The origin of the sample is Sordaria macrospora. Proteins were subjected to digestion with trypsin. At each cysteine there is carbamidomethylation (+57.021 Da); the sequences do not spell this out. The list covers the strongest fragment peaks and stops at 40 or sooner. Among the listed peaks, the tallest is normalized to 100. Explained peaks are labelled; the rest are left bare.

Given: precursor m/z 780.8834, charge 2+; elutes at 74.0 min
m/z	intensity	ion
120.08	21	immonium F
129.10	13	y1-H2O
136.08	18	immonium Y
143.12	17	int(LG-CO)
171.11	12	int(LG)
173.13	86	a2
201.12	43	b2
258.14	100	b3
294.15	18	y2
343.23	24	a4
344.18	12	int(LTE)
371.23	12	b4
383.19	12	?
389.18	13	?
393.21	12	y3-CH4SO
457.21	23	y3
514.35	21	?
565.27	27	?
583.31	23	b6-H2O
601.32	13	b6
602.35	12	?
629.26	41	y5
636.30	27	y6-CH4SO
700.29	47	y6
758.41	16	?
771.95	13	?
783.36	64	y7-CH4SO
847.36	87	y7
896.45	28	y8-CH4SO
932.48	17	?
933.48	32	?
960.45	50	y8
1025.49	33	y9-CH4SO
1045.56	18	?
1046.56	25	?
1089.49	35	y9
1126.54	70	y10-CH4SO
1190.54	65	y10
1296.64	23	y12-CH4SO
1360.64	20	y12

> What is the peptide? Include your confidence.
SLGLTEIFAGDYM[Oxidation]K
Confidence: firm

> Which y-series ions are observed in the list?
y2, y3, y5, y6, y7, y8, y9, y10 and y12.